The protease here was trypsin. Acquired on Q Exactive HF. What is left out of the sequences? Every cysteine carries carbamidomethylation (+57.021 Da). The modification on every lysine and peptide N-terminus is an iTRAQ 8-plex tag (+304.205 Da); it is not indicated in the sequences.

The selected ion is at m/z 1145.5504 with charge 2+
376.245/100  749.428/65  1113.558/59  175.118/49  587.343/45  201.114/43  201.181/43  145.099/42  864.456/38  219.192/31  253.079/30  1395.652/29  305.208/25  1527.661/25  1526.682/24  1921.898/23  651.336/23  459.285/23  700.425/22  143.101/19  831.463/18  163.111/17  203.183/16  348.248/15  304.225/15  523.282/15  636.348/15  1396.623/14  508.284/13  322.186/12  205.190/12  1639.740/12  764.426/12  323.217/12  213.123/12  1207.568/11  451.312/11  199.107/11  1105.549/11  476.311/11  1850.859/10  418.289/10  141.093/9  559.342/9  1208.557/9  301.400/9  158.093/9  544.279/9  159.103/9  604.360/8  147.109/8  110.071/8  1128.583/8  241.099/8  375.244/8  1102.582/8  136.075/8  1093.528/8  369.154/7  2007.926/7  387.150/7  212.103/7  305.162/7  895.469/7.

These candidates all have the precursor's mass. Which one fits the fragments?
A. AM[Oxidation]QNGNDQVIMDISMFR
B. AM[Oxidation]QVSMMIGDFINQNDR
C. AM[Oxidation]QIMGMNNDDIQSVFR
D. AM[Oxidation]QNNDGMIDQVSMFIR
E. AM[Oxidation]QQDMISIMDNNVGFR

Answer: C
Matched ions (b and y): 6 for A, 5 for B, 16 for C, 5 for D and 6 for E.

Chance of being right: 99%
Peak assignments: 158.09 [y1-NH3]; 175.12 [y1]; 305.16 [y2-NH3]; 322.19 [y2]; 348.25 [a1]; 376.25 [b1]; 459.29 [b2-CH4SO]; 508.28 [y4]; 523.28 [b2]; 587.34 [b3-CH4SO]; 636.35 [y5]; 651.34 [b3]; 700.43 [b4-CH4SO]; 749.43 [y6]; 764.43 [b4]; 831.46 [b5-CH4SO]; 864.46 [y7]; 895.47 [b5]; 1093.53 [y9]; 1207.57 [y10]; 1395.65 [y12]; 1526.68 [y13]; 1639.74 [y14]; 1850.86 [y16-CH4SO]